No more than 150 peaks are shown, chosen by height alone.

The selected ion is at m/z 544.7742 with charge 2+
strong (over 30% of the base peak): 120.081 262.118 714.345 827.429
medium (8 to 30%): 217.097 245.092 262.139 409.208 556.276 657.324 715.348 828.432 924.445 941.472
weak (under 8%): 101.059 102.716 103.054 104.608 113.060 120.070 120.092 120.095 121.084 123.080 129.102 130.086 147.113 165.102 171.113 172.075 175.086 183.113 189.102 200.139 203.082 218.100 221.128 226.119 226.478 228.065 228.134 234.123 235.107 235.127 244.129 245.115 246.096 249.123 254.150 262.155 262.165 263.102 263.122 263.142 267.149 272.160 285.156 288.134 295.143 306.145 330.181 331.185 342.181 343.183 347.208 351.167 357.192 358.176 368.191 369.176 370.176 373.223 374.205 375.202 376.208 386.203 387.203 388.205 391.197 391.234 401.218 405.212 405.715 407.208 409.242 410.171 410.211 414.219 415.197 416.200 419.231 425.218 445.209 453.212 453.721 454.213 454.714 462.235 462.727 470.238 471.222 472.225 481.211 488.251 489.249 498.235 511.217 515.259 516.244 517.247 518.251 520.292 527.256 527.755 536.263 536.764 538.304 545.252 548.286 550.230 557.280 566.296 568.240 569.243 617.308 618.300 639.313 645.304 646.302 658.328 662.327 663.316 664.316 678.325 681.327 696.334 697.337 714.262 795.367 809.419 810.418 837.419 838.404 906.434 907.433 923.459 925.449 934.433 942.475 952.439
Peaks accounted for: y1 at 147.113, y2 at 262.139, y3 at 409.208, y4 at 556.276, y5 at 657.324, y6 at 714.345, y7 at 827.429, y7²⁺ at 414.219, y8 at 941.472, b2 at 262.118, b3 at 375.202, y1-H2O at 129.102, y1-NH3 at 130.086, y2-H2O at 244.129, y2-NH3 at 245.115, y3-H2O at 391.197, y5-H2O at 639.313, y6-H2O at 696.334, y7-H2O at 809.419, y7-H2O²⁺ at 405.212, y8-H2O at 923.459, y8-NH3 at 924.445, y8-H2O²⁺ at 462.235, y8-NH3²⁺ at 462.727, b2-NH3 at 245.092, b3-H2O at 357.192, b3-NH3 at 358.176, b4-NH3 at 415.197, b5-H2O at 515.259, b5-NH3 at 516.244, b6-H2O at 662.327, b6-NH3 at 663.316, a2 at 234.123, a3 at 347.208, precursor-NH3²⁺ at 536.263, LG internal at 171.113, NL-CO internal at 200.139, TF-CO internal at 221.128, NL internal at 228.134, FD-CO internal at 235.107, TF internal at 249.123, LGT-H2O internal at 254.150, FD internal at 263.102, FF-CO internal at 267.149, LGT internal at 272.160, NLG internal at 285.156, GTF-H2O internal at 288.134, FF internal at 295.143, GTF internal at 306.145, NLGT internal at 386.203, FFD internal at 410.171, LGTF internal at 419.231, GTFF internal at 453.212, TFFD internal at 511.217, Imm-F at 120.081, Imm-F iso1 at 121.084, a2 iso1 at 235.127, b2-NH3 iso1 at 246.096, b3 iso1 at 376.208, y7-H2O²⁺ iso1 at 405.715, y3 iso1 at 410.211, b4-NH3 iso1 at 416.200, b5-NH3 iso1 at 517.247, precursor-NH3²⁺ iso1 at 536.764, y4 iso1 at 557.280, y5 iso1 at 658.328, b6-NH3 iso1 at 664.316, y6-H2O iso1 at 697.337, y6 iso1 at 715.348, y7-H2O iso1 at 810.418, y7 iso1 at 828.432, y8-NH3 iso1 at 925.449, y8 iso1 at 942.475
Likeliest peptide: FNLGTFFDK
Chance of being right: 0.99
Mods: none | Calculated monoisotopic mass: 1087.5338 Da | Precursor error: +0.0 ppm | Matched intensity: 82% | Organism: Streptomyces albidoflavus | Residues whose order the peaks leave open: none

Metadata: Digest: trypsin. Acquisition details: instrument Orbitrap Exploris 480, fragmentation HCD.